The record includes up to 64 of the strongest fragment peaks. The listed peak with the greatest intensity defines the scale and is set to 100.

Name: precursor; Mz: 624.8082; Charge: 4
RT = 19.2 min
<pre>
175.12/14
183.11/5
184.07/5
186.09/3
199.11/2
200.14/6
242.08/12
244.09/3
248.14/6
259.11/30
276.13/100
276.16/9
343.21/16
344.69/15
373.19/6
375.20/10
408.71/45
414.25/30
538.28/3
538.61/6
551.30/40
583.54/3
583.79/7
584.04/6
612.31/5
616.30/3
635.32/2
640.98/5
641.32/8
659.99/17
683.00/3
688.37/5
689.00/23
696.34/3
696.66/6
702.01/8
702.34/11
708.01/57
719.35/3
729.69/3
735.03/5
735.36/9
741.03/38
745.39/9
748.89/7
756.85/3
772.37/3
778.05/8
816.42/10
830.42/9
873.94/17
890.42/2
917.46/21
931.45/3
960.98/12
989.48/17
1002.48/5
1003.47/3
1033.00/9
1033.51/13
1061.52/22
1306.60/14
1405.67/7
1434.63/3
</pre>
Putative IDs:
1) FQVGSGSSSYARPAVADAGHHAPAR - 0.99
Mods: none | Chemical formula: C107H162N36O34 | Monoisotopic mass: 2495.2054 Da | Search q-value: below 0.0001 | Protein match: Chemoreceptor McpA (mcpA, Q00986) | Location: 596-620 | Species: Caulobacter vibrioides | Neutral mass: 2495.204 Da
Ions assigned: b2 = 276.13, y22^3 = 708.01, y8^2 = 408.71, y5 = 551.30, y23^3 = 741.03, b2-NH3 = 259.11, y4 = 414.25, y21^3 = 689.00, y22^2 = 1061.52, y18^2 = 917.46, y20^2 = 989.48, y17^2 = 873.94, y20^3 = 659.99, y3 = 343.21, y6^2 = 344.69, y1 = 175.12, y21^2 isotope = 1033.51, y19^2 = 960.98, y8 = 816.42, b3 = 375.20, y16^2 = 830.42, y5^2 = 276.16, y21^2 = 1033.00, y7 = 745.39, y19^3 isotope = 641.32, y15^2 = 748.89, a2 = 248.14, y7^2 = 373.19, y10 = 1002.48, y6 = 688.37, y19^3 = 640.98, y9 = 931.45, internal DAG = 244.09, y13^2 = 635.32

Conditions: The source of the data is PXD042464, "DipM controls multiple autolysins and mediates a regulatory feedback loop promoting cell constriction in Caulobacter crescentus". Origin (species): Caulobacter vibrioides. Sample details: strain: NA1000 derivative; material: cells; extract: anti-FLAG co-immunoprecipitation after formaldehyde crosslinking. Digestion was done with trypsin. Spectra from Q Exactive Plus, fragmentation method HCD.